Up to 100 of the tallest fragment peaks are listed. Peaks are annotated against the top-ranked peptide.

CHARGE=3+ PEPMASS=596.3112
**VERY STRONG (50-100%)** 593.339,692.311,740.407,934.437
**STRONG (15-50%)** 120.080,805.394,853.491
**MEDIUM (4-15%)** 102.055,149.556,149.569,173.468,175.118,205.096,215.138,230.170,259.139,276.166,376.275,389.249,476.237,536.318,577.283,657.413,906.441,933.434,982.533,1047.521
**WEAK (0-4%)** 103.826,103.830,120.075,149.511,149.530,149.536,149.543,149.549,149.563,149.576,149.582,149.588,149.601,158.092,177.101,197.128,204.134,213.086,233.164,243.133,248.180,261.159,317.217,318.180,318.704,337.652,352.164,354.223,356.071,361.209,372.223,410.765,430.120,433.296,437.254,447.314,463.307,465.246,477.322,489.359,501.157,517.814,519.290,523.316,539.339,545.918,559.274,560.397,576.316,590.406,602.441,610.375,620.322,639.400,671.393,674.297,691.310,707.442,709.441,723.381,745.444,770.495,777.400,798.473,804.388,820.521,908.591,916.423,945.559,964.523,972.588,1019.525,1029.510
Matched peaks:
* 175.118 = y1 +R
* 276.166 = y2 +T
* 389.249 = y3 +L
* 536.318 = y4 +F
* 593.339 = y5 +G
* 740.407 = y6 +F
* 853.491 = y7 +I
* 982.533 = y8 +E
* 361.209 = b1 +(+229.16)-M
* 476.237 = b2 +D
* 577.283 = b3 +T
* 692.311 = b4 +D
* 805.394 = b5 +L
* 934.437 = b6 +E
* 1047.521 = b7 +I
* 158.092 = y1-NH3
* 259.139 = y2-NH3
* 372.223 = y3-NH3
* 519.290 = y4-NH3
* 576.316 = y5-NH3
* 723.381 = y6-NH3
* 964.523 = y8-H2O
* 559.274 = b3-H2O
* 674.297 = b4-H2O
* 916.423 = b6-H2O
* 1029.510 = b7-H2O
* 777.400 = a5
* 906.441 = a6
* 1019.525 = a7
* 177.101 = internal FG-CO
* 197.128 = internal LT-H2O
* 205.096 = internal FG
* 215.138 = internal LT
* 233.164 = internal IF-CO
* 243.133 = internal LE
* 261.159 = internal IF
* 318.180 = internal IFG
* 352.164 = internal FGF
* 465.246 = internal IFGF
* 102.055 = E immonium
* 120.080 = F immonium
* 230.170 = intact tag
Top candidate: (+229.16)-MDTDLEIFGFLTR, 99%
PTMs: a TMT 6/10/11-plex tag on the N-terminus
Molecular formula: C78[13C]4H128N17[15N]O24S
Matched intensity: 79%
Cleavages seen: 12 of 12
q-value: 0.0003
Protein: Aminopeptidase-like protein (CTHT_0067260, G0SGR2)
Protein positions: 296-308
Protein's organism: Chaetomium thermophilum
Measured neutral mass: 1785.912 Da

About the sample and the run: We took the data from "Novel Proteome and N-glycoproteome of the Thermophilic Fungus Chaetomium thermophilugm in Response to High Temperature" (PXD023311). Organism: Thermochaetoides thermophila. Conditions of this sample: strain: CGMCC 3.17990; material: mycelium; medium: CCM medium; time: 3 days growth; temperature: 30, 50 and 55 °C mixed in one TMT set; fraction: 7. Digestion was done with trypsin. The peptide ions were fragmented by HCD; the mass spectrometer was Q Exactive Plus.